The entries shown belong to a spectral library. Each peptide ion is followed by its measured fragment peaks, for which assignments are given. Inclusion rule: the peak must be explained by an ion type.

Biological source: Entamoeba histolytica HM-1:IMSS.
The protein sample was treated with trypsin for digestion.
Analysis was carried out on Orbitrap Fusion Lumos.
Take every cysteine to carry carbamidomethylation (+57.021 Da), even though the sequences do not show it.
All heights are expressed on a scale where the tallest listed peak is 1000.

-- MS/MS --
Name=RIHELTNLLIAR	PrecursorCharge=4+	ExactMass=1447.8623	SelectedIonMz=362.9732
#m/z;Abund;ion
157.1083;15;y1-H2O
157.1336;54;int(IA-CO)
158.0923;86;y1-NH3
175.1189;373;y1
180.1236;29;y3 2+
185.1285;42;int(IA)
197.1287;37;int(LT-H2O)
199.1799;38;int(LL-CO)
204.1299;14;b3 2+
215.1390;18;int(LT)
216.0978;34;int(TN)
227.1756;13;int(LL)
229.1294;117;y2-NH3
246.1561;268;y2
268.6507;147;b4 2+
270.1923;21;b2
325.1922;219;b5 2+
329.1828;20;int(LTN)
342.2137;35;y3-NH3
359.2402;1000;y3
366.7112;375;b6-H2O 2+
375.7166;172;b6 2+
407.2510;112;b3
423.7329;302;b7-H2O 2+
432.7381;420;b7 2+
472.3243;185;y4
480.2735;13;b8-H2O 2+
480.7671;24;b8-NH3 2+
489.2798;94;b8 2+
508.3002;22;a4
536.2938;186;b4
621.3841;15;a5
649.3785;95;b5
732.4143;105;b6-H2O
750.4234;73;b6
836.4734;31;a7
847.4409;13;b7-NH3
864.4677;293;b7
977.5558;12;b8
Certainty: 99%

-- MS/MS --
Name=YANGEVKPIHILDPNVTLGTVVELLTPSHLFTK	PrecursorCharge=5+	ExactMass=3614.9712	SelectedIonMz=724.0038
#m/z;Abund;ion
248.1609;87;y2
254.1504;94;int(TLG-H2O)
258.1447;53;int(GTV)
272.1608;80;int(TLG)
301.1140;54;int(NGE)
311.1716;103;int(PNV)
325.2239;54;int(VKP)
327.1302;55;int(DPN)
328.1868;61;int(VVE)
342.2025;139;int(ILD)
349.1501;76;b3
357.2131;73;int(EVK)
395.2320;85;y3
412.2182;55;int(PNVT)
415.2323;171;y7 2+
435.2345;51;int(PSHL)
454.2664;57;int(EVKP)
465.7559;102;y8 2+
479.2615;47;int(HILD)
484.2617;75;b13 3+
508.3148;87;y4
535.2144;68;b5
554.6263;79;b15 3+
555.2902;188;b10 2+
578.8381;50;y10 2+
611.8334;144;b11 2+
617.2581;44;b6-NH3
621.3303;56;b17 3+
634.2836;67;b6
643.3600;70;y11 2+
645.3708;93;y5
668.3744;80;b12 2+
668.8773;88;b12 2+ isotope
683.3504;75;int(PSHLFT)
689.3981;67;int(PIHILD)
692.8950;146;y12 2+
716.8850;56;b13-H2O 2+
717.3798;58;b13-NH3 2+
725.8874;761;b13 2+
732.4024;60;y6
774.4141;123;b14 2+
774.9150;133;b14 2+ isotope
812.4570;88;y15-H2O 2+
821.4627;193;y15 2+
829.4560;972;y7
831.4359;1000;b15 2+
868.9956;58;y16-H2O 2+
878.0059;68;y16 2+
878.5061;93;y16 2+ isotope
880.9702;310;b16 2+
912.4967;55;y8-H2O
922.4890;272;b17-H2O 2+
928.5289;63;y17 2+
930.5035;687;y8
972.5120;56;b9
1025.5789;54;y9-H2O
1043.5874;457;y9
1109.5760;52;b10
1156.6709;298;y10
1222.6592;90;b11
1267.7087;45;y11-H2O
1268.7085;46;y11-H2O isotope
1285.7140;286;y11
1335.7434;74;b12
1384.7814;198;y12
1450.7676;240;b13
Certainty: 99%